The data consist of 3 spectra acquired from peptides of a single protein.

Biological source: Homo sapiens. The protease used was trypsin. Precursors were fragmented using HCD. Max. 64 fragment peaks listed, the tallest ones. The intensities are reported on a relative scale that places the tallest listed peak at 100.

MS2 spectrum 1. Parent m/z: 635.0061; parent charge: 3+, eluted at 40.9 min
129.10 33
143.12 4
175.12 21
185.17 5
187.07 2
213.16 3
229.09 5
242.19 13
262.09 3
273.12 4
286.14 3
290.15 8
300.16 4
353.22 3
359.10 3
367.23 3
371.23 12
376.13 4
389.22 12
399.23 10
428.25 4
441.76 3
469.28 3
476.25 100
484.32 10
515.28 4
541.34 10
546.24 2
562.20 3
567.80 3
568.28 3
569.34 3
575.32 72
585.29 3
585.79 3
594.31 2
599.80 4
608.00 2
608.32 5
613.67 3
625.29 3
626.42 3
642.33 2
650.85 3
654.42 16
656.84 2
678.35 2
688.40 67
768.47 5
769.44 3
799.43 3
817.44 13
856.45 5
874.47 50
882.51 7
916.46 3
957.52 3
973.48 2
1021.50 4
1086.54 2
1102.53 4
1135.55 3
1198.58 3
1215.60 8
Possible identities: {"LKELGINNM(ox)GELVSVDR": "99%"}
Fragment assignments: 175.12 is y1, 185.17 is LV-CO internal, 187.07 is GE internal, 213.16 is LV internal, 229.09 is NN internal, 242.19 is b2, 262.09 is NM(ox) internal, 273.12 is y2-NH3, 290.15 is y2, 300.16 is ELG internal, 353.22 is b3-H2O, 371.23 is b3, 376.13 is NNM(ox) internal, 389.22 is y3, 399.23 is GELV internal, 428.25 is KELG internal, 441.76 is b8 2+, 476.25 is y4, 484.32 is b4, 515.28 is b9 2+, 541.34 is b5, 568.28 is y10 2+, 575.32 is y5, 599.80 is b11-NH3 2+, 613.67 is precursor-CH4SO 3+, 625.29 is y11 2+, 626.42 is a6, 654.42 is b6, 688.40 is y6, 768.47 is b7, 799.43 is y7-H2O, 817.44 is y7, 856.45 is y8-H2O, 874.47 is y8, 882.51 is b8, 1021.50 is y9, 1135.55 is y10, 1198.58 is b11-NH3, 1215.60 is b11

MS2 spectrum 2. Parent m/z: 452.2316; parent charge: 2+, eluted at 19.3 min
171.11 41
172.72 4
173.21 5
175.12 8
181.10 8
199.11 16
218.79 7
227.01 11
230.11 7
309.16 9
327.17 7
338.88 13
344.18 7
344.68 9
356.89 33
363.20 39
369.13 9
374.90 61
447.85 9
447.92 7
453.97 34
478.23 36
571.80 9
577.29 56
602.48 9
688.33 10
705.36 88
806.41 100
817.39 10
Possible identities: {"PTQVDTSR": "99%"}
Fragment assignments: 171.11 is a2, 175.12 is y1, 181.10 is b2-H2O, 199.11 is b2, 230.11 is TQ internal, 309.16 is b3-H2O, 327.17 is b3, 344.18 is y6-H2O 2+, 344.68 is y6-NH3 2+, 363.20 is y3, 478.23 is y4, 577.29 is y5, 688.33 is y6-NH3, 705.36 is y6, 806.41 is y7

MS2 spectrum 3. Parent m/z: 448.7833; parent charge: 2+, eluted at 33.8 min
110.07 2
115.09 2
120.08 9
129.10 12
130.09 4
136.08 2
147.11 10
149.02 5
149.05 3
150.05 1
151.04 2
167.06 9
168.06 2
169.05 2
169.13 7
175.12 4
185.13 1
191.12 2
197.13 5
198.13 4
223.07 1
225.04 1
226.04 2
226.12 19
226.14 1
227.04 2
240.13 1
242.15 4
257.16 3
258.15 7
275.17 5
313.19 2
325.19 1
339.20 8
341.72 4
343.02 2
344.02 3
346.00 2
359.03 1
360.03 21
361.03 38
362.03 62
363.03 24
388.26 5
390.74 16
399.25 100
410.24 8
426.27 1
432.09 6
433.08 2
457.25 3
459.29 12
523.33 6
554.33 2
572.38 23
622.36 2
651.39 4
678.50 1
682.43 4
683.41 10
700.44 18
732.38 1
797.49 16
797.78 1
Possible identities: {"VPQLALQK": "99%"}
Fragment assignments: 129.10 is y1-H2O, 130.09 is y1-NH3, 147.11 is y1, 169.13 is a2, 185.13 is LA internal, 197.13 is b2, 198.13 is PQ-CO internal, 226.12 is PQ internal, 242.15 is QL internal, 257.16 is y2-H2O, 258.15 is y2-NH3, 275.17 is y2, 313.19 is QLA internal, 325.19 is b3, 339.20 is PQL internal, 388.26 is y3, 390.74 is y7-NH3 2+, 399.25 is y7 2+, 426.27 is QLAL internal, 459.29 is y4, 523.33 is PQLAL internal, 572.38 is y5, 651.39 is PQLALQ internal, 683.41 is y6-NH3, 700.44 is y6, 797.49 is y7

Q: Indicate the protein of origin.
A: Leucine-rich repeat neuronal protein 1 (LRRN1, Q6UXK5).

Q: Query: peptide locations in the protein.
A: VPQLALQK (254-261), LKELGINNMGELVSVDR (289-305), PTQVDTSR (704-711).

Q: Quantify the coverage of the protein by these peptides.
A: 33 of the 716 residues, or 5%.